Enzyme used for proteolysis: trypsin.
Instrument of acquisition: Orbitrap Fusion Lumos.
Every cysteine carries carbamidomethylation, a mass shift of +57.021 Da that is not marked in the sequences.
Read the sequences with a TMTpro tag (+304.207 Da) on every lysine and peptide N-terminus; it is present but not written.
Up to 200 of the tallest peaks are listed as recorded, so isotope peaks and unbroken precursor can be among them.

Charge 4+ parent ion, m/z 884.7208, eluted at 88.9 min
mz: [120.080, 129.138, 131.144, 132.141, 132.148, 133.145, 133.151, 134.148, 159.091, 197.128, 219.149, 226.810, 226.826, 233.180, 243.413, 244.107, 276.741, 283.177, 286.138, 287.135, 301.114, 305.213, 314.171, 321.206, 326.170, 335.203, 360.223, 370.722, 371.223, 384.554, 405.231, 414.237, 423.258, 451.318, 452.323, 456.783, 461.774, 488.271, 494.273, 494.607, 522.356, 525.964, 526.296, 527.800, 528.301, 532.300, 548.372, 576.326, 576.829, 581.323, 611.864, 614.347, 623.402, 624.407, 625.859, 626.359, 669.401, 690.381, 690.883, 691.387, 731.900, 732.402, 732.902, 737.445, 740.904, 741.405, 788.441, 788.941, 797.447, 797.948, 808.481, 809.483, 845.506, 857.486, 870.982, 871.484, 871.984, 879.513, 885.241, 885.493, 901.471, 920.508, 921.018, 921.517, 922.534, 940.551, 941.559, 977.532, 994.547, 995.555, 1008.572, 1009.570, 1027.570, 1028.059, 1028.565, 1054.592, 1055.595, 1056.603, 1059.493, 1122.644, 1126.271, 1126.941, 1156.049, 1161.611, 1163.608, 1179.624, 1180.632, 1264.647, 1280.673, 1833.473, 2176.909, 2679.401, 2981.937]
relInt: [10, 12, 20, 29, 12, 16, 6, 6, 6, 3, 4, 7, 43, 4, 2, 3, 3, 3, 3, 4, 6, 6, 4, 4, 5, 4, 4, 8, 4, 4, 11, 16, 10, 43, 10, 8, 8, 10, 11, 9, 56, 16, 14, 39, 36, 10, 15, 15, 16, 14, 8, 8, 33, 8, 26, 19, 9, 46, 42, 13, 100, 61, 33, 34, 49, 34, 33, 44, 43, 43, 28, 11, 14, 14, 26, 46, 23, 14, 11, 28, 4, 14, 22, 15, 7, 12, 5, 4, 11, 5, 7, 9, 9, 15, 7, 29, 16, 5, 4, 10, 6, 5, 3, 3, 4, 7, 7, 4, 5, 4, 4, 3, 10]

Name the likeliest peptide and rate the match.
QVHASINPVETLFVVDAMTGQDAANTAK, 0.98

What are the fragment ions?
mz,ion
451.32,y1
522.36,y2
623.40,y3
737.45,y4
808.48,y5
879.51,y6
994.55,y7
1179.62,y9
1280.67,y10
669.40,b3
335.20,b3++
370.72,b4++
414.24,b5++
940.55,b6
1054.59,b7
527.80,b7++
576.33,b8++
625.86,b9++
690.38,b10++
740.90,b11++
797.45,b12++
870.98,b13++
920.51,b14++
1027.57,b16++
360.22,y4-H2O++
1161.61,y9-H2O
405.23,b5-H2O++
922.53,b6-H2O
461.77,b6-H2O++
731.90,b11-H2O++
788.44,b12-H2O++
197.13,int. PV
286.14,int. VDA
287.14,int. TGQ
301.11,int. GQD
314.17,int. VVD
326.17,int. PVE
120.08,imm F
305.21,tag ion
129.14,reporter
131.14,reporter
132.14,reporter
132.15,reporter
133.15,reporter
133.15,reporter
134.15,reporter
371.22,b4++ isotope
452.32,y1 isotope
528.30,b7++ isotope
576.83,b8++ isotope
624.41,y3 isotope
626.36,b9++ isotope
690.88,b10++ isotope
691.39,b10++ 2nd isotope
732.40,b11-H2O++ isotope
732.90,b11-H2O++ 2nd isotope
741.41,b11++ isotope
788.94,b12-H2O++ isotope
797.95,b12++ isotope
809.48,y5 isotope
871.48,b13++ isotope
871.98,b13++ 2nd isotope
941.56,b6 isotope
995.56,y7 isotope
1055.60,b7 isotope
1056.60,b7 2nd isotope
1180.63,y9 isotope

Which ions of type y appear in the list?
y1, y2, y3, y4, y5, y6, y7, y9 and y10.

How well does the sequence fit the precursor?
The deviation from the calculated m/z of 884.7232 is -2.7 ppm.